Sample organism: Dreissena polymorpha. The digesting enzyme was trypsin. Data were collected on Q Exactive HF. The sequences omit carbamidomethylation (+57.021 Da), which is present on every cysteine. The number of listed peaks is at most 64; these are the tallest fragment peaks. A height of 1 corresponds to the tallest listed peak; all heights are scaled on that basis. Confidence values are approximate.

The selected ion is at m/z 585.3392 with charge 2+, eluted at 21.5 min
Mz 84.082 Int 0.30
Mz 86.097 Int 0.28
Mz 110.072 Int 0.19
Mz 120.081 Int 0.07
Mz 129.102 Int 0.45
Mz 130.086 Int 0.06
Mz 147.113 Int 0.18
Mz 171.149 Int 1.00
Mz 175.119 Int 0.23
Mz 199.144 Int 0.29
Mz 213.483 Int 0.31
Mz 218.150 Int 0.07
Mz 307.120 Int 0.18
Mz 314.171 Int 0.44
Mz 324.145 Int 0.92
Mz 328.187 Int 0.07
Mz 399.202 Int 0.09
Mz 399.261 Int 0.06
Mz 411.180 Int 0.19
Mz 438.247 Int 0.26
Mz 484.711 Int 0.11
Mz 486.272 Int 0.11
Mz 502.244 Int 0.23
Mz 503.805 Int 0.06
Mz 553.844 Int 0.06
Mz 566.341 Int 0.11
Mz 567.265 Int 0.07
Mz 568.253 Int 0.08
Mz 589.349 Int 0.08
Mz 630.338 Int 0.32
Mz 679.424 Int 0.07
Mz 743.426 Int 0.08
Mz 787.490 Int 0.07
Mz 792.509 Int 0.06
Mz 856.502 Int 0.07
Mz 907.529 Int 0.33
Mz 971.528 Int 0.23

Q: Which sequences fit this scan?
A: VVDLIKHM[Oxidation]AK
Estimated probability: 0.99

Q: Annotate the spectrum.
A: y1 147.113 | y2 218.150 | y4 502.244 | y5 630.338 | y6 743.426 | y7 856.502 | y8 971.528 | y8 2+ 486.272 | b2 199.144 | b3 314.171 | y1-H2O 129.102 | y1-NH3 130.086 | y4-CH4SO 438.247 | y5-CH4SO 566.341 | y6-CH4SO 679.424 | y7-CH4SO 792.509 | b7-H2O 787.490 | a2 171.149 | int(VDL) 328.187 | imm K-NH3 84.082 | imm L/I 86.097 | imm H 110.072

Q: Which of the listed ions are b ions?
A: b2 and b3.

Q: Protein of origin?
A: Glyceraldehyde-3-phosphate dehydrogenase (DPMN_123012, A0A9D4GTI0), residues 324 to 333.